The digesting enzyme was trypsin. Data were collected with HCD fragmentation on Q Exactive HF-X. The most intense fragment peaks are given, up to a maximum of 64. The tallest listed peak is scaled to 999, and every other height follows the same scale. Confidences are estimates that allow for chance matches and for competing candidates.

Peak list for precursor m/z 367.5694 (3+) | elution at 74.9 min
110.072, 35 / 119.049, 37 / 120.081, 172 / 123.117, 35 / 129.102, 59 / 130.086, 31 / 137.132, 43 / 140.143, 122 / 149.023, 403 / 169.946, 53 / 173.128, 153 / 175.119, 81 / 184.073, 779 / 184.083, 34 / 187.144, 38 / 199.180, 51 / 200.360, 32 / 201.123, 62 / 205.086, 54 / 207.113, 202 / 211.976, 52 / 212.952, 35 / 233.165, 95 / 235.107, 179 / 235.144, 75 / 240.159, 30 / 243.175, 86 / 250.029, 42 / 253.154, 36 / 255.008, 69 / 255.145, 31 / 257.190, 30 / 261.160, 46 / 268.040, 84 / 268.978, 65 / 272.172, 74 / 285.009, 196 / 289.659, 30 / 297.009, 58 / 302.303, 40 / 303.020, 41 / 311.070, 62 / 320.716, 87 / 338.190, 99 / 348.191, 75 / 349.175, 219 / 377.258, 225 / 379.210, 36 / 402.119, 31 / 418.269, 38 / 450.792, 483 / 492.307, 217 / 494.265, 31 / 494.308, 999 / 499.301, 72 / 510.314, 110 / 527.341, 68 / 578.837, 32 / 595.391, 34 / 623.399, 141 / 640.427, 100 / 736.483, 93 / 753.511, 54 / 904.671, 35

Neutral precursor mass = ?
First m/z − 1.00728, then × 3: 1099.686 Da.

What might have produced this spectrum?
LSFLIVRPR (0.99)

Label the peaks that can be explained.
| m/z | ion |
|---|---|
| 120.08 | immonium F |
| 173.13 | a2 |
| 175.12 | y1 |
| 201.12 | b2 |
| 207.11 | SF-CO internal |
| 233.17 | FL-CO internal |
| 235.11 | SF internal |
| 255.15 | y2-NH3 |
| 261.16 | FL internal |
| 272.17 | y2 |
| 320.72 | y5^2 |
| 348.19 | b3 |
| 377.26 | y6^2 |
| 450.79 | y7^2 |
| 494.31 | y8^2 |
| 510.31 | y4-NH3 |
| 527.34 | y4 |
| 623.40 | y5-NH3 |
| 640.43 | y5 |
| 736.48 | y6-NH3 |
| 753.51 | y6 |

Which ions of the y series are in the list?
y1, y2, y4, y5, y6, y7 and y8.

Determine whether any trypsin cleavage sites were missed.
None were missed.